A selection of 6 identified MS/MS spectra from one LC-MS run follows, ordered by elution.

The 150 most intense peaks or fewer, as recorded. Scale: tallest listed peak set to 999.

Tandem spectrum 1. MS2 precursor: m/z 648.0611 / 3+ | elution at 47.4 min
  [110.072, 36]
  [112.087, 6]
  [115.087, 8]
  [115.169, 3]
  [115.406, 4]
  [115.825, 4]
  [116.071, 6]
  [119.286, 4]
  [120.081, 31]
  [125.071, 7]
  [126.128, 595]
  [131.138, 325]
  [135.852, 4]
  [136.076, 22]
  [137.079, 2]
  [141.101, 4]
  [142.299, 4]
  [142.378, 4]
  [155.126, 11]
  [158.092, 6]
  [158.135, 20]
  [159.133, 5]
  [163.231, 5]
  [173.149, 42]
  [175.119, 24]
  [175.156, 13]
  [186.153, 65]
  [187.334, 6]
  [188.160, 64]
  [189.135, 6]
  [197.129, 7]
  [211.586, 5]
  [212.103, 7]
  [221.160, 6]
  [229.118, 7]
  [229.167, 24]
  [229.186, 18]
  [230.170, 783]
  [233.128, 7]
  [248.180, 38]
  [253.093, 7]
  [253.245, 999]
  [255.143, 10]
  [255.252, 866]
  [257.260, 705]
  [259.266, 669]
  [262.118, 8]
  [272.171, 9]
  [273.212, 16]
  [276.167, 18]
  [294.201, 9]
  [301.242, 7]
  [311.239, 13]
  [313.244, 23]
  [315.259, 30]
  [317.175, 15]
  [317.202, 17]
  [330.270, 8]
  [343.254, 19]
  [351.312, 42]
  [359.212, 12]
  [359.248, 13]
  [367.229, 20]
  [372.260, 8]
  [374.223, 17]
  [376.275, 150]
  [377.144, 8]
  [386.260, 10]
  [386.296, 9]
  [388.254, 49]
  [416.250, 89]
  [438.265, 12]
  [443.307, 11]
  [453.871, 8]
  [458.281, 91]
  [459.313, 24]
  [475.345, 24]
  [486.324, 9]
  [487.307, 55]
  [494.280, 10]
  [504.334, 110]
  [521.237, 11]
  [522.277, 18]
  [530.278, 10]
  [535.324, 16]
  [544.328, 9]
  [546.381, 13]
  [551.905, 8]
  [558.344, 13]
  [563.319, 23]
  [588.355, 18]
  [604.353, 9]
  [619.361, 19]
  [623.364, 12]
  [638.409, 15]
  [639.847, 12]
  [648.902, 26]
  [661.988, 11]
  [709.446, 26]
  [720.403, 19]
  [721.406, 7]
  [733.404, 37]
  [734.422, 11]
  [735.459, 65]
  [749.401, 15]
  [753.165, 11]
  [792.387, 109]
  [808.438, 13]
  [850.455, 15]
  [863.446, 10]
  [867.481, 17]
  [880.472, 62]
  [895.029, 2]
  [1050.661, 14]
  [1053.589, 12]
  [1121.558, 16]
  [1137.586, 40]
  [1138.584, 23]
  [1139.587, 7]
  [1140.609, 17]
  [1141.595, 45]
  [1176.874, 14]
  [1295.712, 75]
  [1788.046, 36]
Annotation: 376.275 y1; 475.345 y2; 638.409 y3; 735.459 y4; 343.254 b1; 458.281 b2; 749.401 b4; 850.455 b5; 604.353 b6^2+; 734.422 b8^2+; 359.248 y1-NH3; 315.259 a1; 721.406 a4; 136.076 Imm-Y; 230.170 cleaved tag; 126.128 reporter; 131.138 reporter; 137.079 Imm-Y 13C
Proposed sequence: [+229.1629]-LDYQTK[+229.1629]PYVK[+229.1629]
Match probability: 90%
PTMs: a TMT 6/10/11-plex tag on the N-terminus, a TMT 6/10/11-plex tag on K6 and a TMT 6/10/11-plex tag on K10 | Theoretical neutral mass: 1941.1544 Da | Bonds covered: 8 of 9 | Neutral mass: 1941.161 Da | Order not shown by the fragments: Y3-Q4

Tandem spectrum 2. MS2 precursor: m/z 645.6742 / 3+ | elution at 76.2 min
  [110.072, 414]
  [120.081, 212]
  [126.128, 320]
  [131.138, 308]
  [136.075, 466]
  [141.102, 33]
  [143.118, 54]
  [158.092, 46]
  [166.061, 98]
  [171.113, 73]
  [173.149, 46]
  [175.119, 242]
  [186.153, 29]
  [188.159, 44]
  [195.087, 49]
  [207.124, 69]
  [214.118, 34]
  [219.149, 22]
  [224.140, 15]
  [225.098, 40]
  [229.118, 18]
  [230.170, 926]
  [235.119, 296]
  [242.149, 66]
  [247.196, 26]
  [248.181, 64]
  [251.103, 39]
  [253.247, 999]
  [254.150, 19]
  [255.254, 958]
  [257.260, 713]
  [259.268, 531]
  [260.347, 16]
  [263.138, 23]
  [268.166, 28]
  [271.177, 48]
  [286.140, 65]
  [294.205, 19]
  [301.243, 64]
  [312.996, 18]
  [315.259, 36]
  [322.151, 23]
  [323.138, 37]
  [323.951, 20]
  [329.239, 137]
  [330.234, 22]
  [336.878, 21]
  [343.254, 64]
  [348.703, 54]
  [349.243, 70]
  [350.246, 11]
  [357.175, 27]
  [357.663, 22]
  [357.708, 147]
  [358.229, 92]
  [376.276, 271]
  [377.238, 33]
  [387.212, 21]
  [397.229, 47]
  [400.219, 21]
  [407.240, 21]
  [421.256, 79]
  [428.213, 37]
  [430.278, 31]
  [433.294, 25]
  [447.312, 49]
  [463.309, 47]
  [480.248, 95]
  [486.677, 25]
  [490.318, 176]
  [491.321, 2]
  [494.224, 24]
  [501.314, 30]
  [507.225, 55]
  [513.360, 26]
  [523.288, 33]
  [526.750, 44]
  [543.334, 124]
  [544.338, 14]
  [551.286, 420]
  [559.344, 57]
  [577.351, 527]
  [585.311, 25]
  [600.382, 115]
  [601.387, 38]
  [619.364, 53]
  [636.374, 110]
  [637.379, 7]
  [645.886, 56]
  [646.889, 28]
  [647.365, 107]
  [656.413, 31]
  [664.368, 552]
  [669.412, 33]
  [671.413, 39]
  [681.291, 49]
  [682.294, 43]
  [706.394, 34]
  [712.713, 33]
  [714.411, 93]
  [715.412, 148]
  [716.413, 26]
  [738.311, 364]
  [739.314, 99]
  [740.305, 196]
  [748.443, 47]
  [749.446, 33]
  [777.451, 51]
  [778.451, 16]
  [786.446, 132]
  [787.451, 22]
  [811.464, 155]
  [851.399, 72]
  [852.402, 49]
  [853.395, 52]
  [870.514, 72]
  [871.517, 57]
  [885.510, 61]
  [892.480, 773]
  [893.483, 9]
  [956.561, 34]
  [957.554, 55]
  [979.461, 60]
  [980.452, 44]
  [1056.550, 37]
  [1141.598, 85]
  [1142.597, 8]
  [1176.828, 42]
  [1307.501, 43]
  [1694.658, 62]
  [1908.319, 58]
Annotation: 175.119 y1; 430.278 y4; 501.314 y5; 600.382 y6; 715.412 y7; 786.446 y8; 885.510 y9; 956.561 y10; 358.229 b1; 507.225 b2; 681.291 b4; 738.311 b5; 851.399 b6; 979.461 b7; 158.092 y1-NH3; 271.177 y2-NH3; 330.234 a1; 230.170 cleaved tag; 126.128 reporter; 131.138 reporter; 601.387 y6 13C; 682.294 b4 13C; 716.413 y7 13C; 739.314 b5 13C; 787.451 y8 13C; 852.402 b6 13C
Proposed sequence: [+229.1629]-QC[+45.9877]SSGLQAVADVAAAIR
Match probability: 90%
Neutral mass: 1934.001 Da

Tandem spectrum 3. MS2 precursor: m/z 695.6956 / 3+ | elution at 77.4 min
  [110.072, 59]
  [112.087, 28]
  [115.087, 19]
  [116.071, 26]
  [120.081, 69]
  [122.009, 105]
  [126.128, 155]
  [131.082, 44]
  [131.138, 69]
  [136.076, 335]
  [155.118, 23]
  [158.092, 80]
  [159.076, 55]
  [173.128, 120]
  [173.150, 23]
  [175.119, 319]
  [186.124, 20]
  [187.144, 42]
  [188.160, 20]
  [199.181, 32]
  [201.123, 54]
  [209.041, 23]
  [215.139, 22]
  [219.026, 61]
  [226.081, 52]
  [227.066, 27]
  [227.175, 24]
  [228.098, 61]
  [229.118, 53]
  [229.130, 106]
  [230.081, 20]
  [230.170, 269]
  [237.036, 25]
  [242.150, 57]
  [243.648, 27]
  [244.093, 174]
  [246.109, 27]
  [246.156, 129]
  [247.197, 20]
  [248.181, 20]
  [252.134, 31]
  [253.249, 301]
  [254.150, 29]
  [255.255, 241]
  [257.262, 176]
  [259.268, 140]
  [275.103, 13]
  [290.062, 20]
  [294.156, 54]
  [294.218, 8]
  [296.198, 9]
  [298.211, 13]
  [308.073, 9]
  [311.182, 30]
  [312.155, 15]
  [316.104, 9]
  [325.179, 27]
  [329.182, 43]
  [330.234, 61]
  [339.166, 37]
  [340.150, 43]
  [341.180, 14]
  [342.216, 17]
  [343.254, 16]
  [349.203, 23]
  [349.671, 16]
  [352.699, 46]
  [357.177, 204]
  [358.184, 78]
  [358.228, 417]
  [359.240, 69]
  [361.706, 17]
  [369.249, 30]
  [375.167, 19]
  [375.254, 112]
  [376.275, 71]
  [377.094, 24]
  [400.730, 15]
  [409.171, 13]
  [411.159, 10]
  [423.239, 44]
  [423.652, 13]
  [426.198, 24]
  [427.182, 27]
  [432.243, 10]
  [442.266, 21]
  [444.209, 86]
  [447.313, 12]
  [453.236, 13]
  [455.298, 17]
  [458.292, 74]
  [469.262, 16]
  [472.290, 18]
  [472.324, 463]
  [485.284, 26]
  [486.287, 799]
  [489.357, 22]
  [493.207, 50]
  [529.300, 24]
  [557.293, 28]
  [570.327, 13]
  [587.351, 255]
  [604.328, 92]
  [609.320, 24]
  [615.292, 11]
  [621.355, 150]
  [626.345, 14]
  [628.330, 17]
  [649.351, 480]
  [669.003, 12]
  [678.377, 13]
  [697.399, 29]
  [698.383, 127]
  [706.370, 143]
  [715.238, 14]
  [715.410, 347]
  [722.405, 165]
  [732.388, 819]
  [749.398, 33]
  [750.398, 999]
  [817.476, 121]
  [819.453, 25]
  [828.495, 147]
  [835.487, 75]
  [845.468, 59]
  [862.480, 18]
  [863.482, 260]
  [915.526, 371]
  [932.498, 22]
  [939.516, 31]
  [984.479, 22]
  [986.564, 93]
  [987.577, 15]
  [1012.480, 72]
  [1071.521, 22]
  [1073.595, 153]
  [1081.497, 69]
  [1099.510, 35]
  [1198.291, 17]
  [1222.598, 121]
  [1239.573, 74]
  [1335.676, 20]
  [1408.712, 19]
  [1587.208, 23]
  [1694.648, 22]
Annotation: 175.119 y1; 246.156 y2; 359.240 y3; 472.324 y4; 587.351 y5; 715.410 y6; 828.495 y7; 915.526 y8; 986.564 y9; 1073.595 y10; 1222.598 y11; 1335.676 y12; 358.228 b1; 486.287 b2; 649.351 b3; 750.398 b4; 863.482 b5; 1012.480 b6; 1099.510 b7; 158.092 y1-NH3; 229.130 y2-NH3; 342.216 y3-NH3; 455.298 y4-NH3; 570.327 y5-NH3; 697.399 y6-H2O; 698.383 y6-NH3; 349.203 y6-H2O^2+; 469.262 b2-NH3; 732.388 b4-H2O; 845.468 b5-H2O; 1081.497 b7-H2O; 1239.573 b9-H2O; 330.234 a1; 458.292 a2; 621.355 a3; 722.405 a4; 835.487 a5; 984.479 a6; 1071.521 a7; 131.082 int SA-CO; 159.076 int SA; 173.128 int SL-CO; 187.144 int TL-CO; 199.181 int II-CO; 201.123 int SL; 209.041 int C[+45.9877]S-CO; 215.139 int TL; 219.026 int C[+45.9877]S-H2O; 227.175 int II; 228.098 int SAS-H2O; 229.118 int DI; 237.036 int C[+45.9877]S; 242.150 int LQ; 244.093 int QD; 246.109 int SAS; 290.062 int C[+45.9877]SA-H2O; 298.211 int IIA; 308.073 int C[+45.9877]SA; 329.182 int SLQ; 357.177 int LQD; 444.209 int SLQD; 112.087 Imm-R-NH3; 136.076 Imm-Y; 230.170 cleaved tag; 126.128 reporter; 131.138 reporter; 358.184 int LQD 13C
Proposed sequence: [+229.1629]-QQYTLC[+45.9877]SASLQDIIAR
Match probability: 90%
Neutral mass: 2084.065 Da

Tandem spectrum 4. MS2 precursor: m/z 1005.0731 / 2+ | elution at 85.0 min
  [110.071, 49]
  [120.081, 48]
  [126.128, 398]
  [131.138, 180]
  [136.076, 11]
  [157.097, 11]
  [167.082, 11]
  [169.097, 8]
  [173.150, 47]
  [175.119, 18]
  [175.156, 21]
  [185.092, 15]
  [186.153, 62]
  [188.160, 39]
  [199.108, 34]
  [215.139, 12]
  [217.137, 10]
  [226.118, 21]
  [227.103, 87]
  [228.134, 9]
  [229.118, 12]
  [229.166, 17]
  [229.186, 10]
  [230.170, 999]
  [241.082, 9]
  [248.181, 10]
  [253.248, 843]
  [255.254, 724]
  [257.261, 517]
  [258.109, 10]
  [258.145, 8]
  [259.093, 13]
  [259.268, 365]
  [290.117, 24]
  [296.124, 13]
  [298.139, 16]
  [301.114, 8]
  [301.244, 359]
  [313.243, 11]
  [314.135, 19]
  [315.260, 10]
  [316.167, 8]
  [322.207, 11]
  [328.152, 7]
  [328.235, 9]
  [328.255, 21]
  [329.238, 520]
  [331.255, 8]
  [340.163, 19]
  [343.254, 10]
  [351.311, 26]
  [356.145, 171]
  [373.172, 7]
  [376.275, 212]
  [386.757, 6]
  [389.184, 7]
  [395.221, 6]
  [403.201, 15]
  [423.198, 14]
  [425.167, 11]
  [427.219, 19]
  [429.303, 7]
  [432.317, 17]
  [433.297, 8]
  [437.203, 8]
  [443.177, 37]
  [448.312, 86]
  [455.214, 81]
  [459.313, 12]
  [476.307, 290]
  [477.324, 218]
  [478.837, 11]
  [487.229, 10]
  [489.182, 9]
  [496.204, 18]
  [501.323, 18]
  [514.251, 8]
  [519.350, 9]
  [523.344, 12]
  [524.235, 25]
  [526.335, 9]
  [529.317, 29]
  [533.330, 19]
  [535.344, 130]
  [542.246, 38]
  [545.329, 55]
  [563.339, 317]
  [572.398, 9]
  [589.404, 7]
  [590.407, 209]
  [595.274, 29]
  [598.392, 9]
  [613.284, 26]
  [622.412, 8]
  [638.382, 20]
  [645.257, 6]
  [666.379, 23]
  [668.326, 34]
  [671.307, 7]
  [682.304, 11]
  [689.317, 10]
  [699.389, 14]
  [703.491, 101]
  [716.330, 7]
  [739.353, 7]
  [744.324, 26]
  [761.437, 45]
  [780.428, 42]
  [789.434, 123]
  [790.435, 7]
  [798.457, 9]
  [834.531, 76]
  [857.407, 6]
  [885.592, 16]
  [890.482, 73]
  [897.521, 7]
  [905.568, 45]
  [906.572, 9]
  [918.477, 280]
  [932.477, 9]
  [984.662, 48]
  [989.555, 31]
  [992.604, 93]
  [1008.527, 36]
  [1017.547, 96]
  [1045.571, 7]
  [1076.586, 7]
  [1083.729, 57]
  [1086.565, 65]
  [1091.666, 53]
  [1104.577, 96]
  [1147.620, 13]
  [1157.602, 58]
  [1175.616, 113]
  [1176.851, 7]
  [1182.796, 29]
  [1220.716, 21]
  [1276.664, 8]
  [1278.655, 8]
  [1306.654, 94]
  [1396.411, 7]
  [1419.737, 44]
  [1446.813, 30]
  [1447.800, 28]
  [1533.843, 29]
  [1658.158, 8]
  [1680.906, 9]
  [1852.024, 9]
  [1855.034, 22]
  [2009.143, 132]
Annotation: 376.275 y1; 477.324 y2; 590.407 y3; 703.491 y4; 834.531 y5; 905.568 y6; 992.604 y7; 1091.666 y8; 1220.716 y9; 1446.813 y11; 1533.843 y12; 1680.906 y13; 329.238 b1; 476.307 b2; 563.339 b3; 789.434 b5; 918.477 b6; 1017.547 b7; 1104.577 b8; 1175.616 b9; 1306.654 b10; 1419.737 b11; 459.313 y2-H2O; 572.398 y3-H2O; 666.379 y10-H2O^2+; 545.329 b3-H2O; 1086.565 b8-H2O; 1157.602 b9-H2O; 301.244 a1; 448.312 a2; 535.344 a3; 761.437 a5; 890.482 a6; 989.555 a7; 1076.586 a8; 1147.620 a9; 1278.655 a10; 2009.143 p; 157.097 int SP-CO; 167.082 int SP-H2O; 185.092 int SP; 199.108 int PE-CO; 215.139 int LT; 227.103 int PE; 229.118 int EV; 241.082 int EE-H2O; 258.145 int VSA; 259.093 int EE; 290.117 int SAM; 296.124 int SPE-H2O; 314.135 int SPE; 316.167 int AMI; 356.145 int PEE; 389.184 int VSAM; 403.201 int SAMI; 443.177 int SPEE; 455.214 int PEEV; 542.246 int PEEVS; 613.284 int PEEVSA; 120.081 Imm-F; 230.170 cleaved tag; 126.128 reporter; 131.138 reporter; 790.435 b5 13C; 906.572 y6 13C
Proposed sequence: [+229.1629]-VFSPEEVSAMILTK[+229.1629]
Match probability: 99%
PTMs: a TMT 6/10/11-plex tag on the N-terminus and a TMT 6/10/11-plex tag on K14 | Theoretical neutral mass: 2008.1320 Da | Bonds covered: 12 of 13 | Neutral mass: 2008.132 Da | Order not shown by the fragments: P4-E5

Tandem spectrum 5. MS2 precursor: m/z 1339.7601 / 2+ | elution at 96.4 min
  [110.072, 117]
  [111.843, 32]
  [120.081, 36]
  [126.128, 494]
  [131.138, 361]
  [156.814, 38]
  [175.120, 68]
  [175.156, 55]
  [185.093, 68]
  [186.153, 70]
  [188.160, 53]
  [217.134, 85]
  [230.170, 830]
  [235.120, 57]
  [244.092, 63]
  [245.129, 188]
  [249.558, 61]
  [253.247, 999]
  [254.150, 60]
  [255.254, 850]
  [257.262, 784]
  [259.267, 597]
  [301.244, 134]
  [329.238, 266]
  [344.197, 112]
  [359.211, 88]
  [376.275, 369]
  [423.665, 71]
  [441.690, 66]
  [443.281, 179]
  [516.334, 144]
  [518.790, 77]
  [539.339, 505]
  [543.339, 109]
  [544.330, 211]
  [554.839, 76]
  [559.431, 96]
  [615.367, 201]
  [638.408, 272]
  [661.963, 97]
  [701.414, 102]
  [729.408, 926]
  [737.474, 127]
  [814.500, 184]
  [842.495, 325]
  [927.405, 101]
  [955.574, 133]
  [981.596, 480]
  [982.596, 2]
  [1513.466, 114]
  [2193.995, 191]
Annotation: 376.275 y1; 539.339 y2; 638.408 y3; 737.474 y4; 981.596 y6; 329.238 b1; 443.281 b2; 544.330 b3; 615.367 b4; 729.408 b5; 842.495 b6; 955.574 b7; 301.244 a1; 516.334 a3; 701.414 a5; 814.500 a6; 344.197 int PFV; 120.081 Imm-F; 230.170 cleaved tag; 126.128 reporter; 131.138 reporter; 982.596 y6 13C
Proposed sequence: [+229.1629]-VNTANIIGTLIDQDPFVVYK[+229.1629]
Match probability: 99%
PTMs: a TMT 6/10/11-plex tag on the N-terminus and a TMT 6/10/11-plex tag on K20 | Theoretical neutral mass: 2677.5096 Da | Bonds covered: 12 of 19 | Neutral mass: 2677.506 Da | Order not shown by the fragments: G8-D14, P15-F16

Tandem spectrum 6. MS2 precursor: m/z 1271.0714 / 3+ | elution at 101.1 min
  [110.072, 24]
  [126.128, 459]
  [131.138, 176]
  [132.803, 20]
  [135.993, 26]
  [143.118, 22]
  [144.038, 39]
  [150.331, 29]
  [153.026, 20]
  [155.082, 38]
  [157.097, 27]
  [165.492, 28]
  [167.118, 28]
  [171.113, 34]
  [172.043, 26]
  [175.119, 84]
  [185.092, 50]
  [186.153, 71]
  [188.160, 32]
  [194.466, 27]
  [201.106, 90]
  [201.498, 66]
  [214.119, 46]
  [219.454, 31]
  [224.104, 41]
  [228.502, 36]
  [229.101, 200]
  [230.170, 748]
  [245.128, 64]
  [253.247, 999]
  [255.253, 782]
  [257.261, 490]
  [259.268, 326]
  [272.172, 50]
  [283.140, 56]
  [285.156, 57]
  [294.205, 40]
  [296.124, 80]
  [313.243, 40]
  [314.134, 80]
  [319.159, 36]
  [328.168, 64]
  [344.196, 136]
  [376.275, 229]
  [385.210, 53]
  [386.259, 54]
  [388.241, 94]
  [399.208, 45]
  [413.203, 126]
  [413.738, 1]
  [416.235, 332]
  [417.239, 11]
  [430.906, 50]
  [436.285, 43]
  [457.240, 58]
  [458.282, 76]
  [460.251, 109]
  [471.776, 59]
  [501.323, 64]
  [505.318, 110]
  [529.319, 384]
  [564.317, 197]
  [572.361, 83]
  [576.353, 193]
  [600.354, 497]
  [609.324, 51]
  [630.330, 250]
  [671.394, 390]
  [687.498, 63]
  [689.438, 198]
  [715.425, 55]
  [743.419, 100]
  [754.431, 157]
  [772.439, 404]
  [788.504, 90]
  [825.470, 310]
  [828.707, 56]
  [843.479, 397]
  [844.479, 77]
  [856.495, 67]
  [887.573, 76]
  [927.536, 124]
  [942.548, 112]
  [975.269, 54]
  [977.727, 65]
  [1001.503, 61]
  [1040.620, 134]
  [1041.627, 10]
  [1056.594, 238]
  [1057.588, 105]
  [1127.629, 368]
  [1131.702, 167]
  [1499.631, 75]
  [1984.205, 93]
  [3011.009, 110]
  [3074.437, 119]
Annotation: 376.275 y1; 505.318 y2; 576.353 y3; 689.438 y4; 788.504 y5; 887.573 y6; 1131.702 y8; 416.235 b2; 529.319 b3; 600.354 b4; 671.394 b5; 772.439 b6; 843.479 b7; 942.548 b8; 1056.594 b9; 1127.629 b10; 754.431 b6-H2O; 825.470 b7-H2O; 388.241 a2; 501.323 a3; 572.361 a4; 283.140 int NAP; 285.156 int AVN; 296.124 int PSE-H2O; 314.134 int PSE; 328.168 int PMV; 344.196 int PFV; 385.210 int ELAA; 399.208 int APMV; 413.203 int VPSE; 230.170 cleaved tag; 126.128 reporter; 131.138 reporter; 417.239 b2 13C; 844.479 b7 13C
Proposed sequence: [+229.1629]-GELAATAVNAPMVPSEVLTELK[+229.1629]PFVVLAEK[+229.1629]
Match probability: 99%
PTMs: a TMT 6/10/11-plex tag on the N-terminus, a TMT 6/10/11-plex tag on K22 and a TMT 6/10/11-plex tag on K30 | Theoretical neutral mass: 3810.1825 Da | Bonds covered: 16 of 29 | Neutral mass: 3810.192 Da | Order not shown by the fragments: G1-E2, P11-K22, P23-F24

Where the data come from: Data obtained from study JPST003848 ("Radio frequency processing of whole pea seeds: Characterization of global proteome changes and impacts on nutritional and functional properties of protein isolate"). Taxon: Lathyrus oleraceus subsp. oleraceus. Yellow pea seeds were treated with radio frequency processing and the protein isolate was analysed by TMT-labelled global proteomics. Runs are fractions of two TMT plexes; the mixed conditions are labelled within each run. Sample conditions: material: seed protein isolate. Enzymatic digestion was performed using trypsin. Source instrument: Q Exactive.